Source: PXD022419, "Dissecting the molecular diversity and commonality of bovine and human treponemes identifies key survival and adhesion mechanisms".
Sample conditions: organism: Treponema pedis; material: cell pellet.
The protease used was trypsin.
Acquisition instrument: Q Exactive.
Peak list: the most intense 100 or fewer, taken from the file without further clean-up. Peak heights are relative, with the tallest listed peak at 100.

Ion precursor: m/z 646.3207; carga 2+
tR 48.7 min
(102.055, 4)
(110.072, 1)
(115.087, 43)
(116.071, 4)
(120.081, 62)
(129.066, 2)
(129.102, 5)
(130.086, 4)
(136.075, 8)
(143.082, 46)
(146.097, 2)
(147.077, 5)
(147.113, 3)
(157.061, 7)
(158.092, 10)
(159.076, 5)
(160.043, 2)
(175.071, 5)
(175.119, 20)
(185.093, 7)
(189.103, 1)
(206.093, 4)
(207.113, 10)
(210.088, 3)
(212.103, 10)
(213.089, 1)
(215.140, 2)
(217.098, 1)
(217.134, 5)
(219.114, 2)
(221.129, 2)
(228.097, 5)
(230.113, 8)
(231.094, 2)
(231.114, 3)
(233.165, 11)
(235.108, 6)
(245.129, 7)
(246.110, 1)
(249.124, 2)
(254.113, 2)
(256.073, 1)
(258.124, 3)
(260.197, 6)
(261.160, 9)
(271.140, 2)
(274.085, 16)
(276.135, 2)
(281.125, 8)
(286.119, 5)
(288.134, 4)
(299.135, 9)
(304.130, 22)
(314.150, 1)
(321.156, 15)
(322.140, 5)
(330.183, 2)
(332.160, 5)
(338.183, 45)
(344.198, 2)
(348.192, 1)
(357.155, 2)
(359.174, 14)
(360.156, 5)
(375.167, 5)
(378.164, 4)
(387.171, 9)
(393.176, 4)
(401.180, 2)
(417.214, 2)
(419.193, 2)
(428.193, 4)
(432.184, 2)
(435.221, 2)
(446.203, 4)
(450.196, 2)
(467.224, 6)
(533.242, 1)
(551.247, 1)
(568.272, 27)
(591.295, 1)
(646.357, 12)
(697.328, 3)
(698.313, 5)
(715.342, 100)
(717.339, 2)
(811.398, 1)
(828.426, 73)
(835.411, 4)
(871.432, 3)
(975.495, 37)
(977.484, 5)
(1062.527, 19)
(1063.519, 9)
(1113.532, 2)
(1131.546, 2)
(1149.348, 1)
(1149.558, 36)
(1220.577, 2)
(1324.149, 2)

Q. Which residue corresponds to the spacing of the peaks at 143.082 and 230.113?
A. The separation is 87.031, consistent with serine (S) at residue mass 87.032.

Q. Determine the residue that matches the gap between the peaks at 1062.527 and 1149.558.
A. The separation is 87.031, consistent with serine (S) at residue mass 87.032.

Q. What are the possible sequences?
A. AASSFIFTEYR
Chance of being right: 99%

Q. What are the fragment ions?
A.
102.06 → imm. E
115.09 → a2
120.08 → imm. F
136.08 → imm. Y
143.08 → b2
147.08 → SS-CO internal
157.06 → SS-H2O internal
158.09 → y1-NH3
159.08 → AS internal
175.07 → SS internal
175.12 → y1
207.11 → SF-CO internal
212.10 → b3-H2O
217.10 → SF-H2O internal
221.13 → FT-CO internal
228.10 → ASS-H2O internal
230.11 → b3
231.11 → FT-H2O internal
233.17 → FI-CO internal
235.11 → SF internal
246.11 → ASS internal
249.12 → FT internal
261.16 → FI internal
299.14 → b4-H2O
304.13 → SSF-H2O internal
321.16 → y2-NH3
322.14 → SSF internal
330.18 → SFI-H2O internal
338.18 → y2
348.19 → SFI internal
360.16 → FTE-H2O internal
378.16 → FTE internal
393.18 → ASSF internal
435.22 → SSFI internal
446.20 → b5-H2O
450.20 → y3-NH3
467.22 → y3
551.25 → y4-NH3
568.27 → y4
697.33 → y5-H2O
698.31 → y5-NH3
715.34 → y5
811.40 → y6-NH3
828.43 → y6
975.50 → y7
1062.53 → y8
1131.55 → y9-H2O
1149.56 → y9

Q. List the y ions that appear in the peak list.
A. y1, y2, y3, y4, y5, y6, y7, y8 and y9.